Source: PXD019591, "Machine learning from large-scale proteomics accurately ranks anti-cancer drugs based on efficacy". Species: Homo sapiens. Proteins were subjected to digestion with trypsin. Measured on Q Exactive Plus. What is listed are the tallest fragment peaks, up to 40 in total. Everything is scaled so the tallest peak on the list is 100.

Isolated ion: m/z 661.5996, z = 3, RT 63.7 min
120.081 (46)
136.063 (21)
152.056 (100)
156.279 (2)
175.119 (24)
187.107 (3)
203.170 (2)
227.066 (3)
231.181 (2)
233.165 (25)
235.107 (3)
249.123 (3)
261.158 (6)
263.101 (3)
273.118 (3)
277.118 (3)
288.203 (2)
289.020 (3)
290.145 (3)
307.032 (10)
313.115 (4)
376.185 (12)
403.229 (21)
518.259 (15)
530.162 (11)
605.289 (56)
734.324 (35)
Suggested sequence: LFDVC(cam)GS(ph)QDFESDLDR
Reliability: 0.99
Next best: none in contention
Chemical formula: C80H120N21O34PS
Theoretical neutral mass: 1981.7765 Da
Precursor mass error: +0.2 ppm
Explained intensity: 61%
Backbone bonds with an ion: 8 of 15
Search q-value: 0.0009
Protein match: DNA repair protein RAD50 (RAD50, Q92878)
Residues: 629-644
Precursor neutral mass: 1981.777 Da
Stretches of unproven order: L1-F2, V4-F10
Assigned peaks:
120.08: imm. F
175.12: y1
233.17: a2
235.11: internal FD-CO
249.12: internal FE-CO
261.16: b2
263.10: internal FD
273.12: y2-NH3
277.12: internal FE
290.15: y2
376.19: b3
403.23: y3
518.26: y4
605.29: y5
734.32: y6